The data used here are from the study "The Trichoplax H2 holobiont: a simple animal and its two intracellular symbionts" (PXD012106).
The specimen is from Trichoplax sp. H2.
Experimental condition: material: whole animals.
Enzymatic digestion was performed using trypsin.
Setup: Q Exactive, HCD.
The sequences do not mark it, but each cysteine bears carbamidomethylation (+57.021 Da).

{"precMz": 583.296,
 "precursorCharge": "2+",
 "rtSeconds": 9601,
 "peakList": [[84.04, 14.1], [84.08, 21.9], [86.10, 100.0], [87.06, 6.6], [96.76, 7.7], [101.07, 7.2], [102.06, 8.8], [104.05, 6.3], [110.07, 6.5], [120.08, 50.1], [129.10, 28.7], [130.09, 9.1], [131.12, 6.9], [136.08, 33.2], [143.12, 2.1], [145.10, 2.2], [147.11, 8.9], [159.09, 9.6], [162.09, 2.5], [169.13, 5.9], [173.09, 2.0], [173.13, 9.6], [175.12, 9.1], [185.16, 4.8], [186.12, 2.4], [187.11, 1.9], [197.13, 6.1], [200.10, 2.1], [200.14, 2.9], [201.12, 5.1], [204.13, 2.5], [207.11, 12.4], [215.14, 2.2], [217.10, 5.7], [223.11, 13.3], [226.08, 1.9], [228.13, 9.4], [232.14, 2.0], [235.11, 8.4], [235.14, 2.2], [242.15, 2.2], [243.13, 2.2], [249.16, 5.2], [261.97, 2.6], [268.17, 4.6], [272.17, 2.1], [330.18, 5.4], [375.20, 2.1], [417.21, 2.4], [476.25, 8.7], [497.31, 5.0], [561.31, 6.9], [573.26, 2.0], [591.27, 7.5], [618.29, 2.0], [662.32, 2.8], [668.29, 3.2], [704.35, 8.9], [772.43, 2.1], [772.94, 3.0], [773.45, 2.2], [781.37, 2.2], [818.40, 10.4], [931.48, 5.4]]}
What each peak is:
| m/z | ion |
|---|---|
| 147.11 | y1 |
| 204.13 | y2 |
| 375.20 | y4 |
| 476.25 | y5 |
| 591.27 | y6 |
| 704.35 | y7 |
| 818.40 | y8 |
| 931.48 | y9 |
| 235.11 | b2 |
| 129.10 | y1-18 |
| 130.09 | y1-17 |
| 186.12 | y2-18 |
| 187.11 | y2-17 |
| 573.26 | y6-18 |
| 217.10 | b2-18 |
| 330.18 | b3-18 |
| 207.11 | a2 |
| 173.13 | internal-SL-28 |
| 200.14 | internal-LN-28 |
| 201.12 | internal-SL |
| 228.13 | internal-LN |
| 84.08 | K-17 immonium |
| 86.10 | L/I immonium |
| 87.06 | N immonium |
| 120.08 | F immonium |
Putative peptide: FSLNLDTGNGK (prob. 0.99)
Elemental formula: C50H80N14O18
Monoisotopic mass: 1164.5775 Da
Matched intensity: 62%
Bonds covered: 8 of 10
Protein match: Glucose-6-phosphate isomerase (TRIADDRAFT_19465, B3RJ35)
Protein positions: 44-54
Residues whose order the peaks leave open: F1-S2, G8-N9